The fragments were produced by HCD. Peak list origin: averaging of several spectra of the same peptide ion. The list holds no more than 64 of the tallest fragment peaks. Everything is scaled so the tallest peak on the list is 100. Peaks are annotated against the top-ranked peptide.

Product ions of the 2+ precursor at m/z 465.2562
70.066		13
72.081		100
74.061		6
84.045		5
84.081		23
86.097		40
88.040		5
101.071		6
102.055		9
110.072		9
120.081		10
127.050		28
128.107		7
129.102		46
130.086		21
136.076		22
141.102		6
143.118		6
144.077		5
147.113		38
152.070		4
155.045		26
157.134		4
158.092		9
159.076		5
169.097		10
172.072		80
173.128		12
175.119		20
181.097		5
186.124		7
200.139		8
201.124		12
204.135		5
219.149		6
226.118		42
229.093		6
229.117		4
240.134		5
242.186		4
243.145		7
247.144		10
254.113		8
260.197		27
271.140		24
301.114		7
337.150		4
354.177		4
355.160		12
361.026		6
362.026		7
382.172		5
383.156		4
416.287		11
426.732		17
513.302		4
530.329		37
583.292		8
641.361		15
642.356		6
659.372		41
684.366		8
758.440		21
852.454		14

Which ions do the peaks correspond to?
y1	147.113
y2	260.197
y4	416.287
y5	530.329
y6	659.372
y7	758.440
b2	172.072
b3	271.140
y1-H2O	129.102
y1-NH3	130.086
y2-H2O	242.186
y5-NH3	513.302
y6-H2O	641.361
b2-NH3	155.045
b3-NH3	254.113
b4-H2O	382.172
b4-NH3	383.156
a2	144.077
a3	243.145
VE-CO internal	201.124
VE internal	229.117
ENG internal	301.114
immonium V	72.081
immonium E-H2O	84.045
immonium K-NH3	84.081
immonium L/I	86.097
immonium E	102.055
y6-H2O 13C	642.356

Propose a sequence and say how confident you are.
GNVENGVLK [high]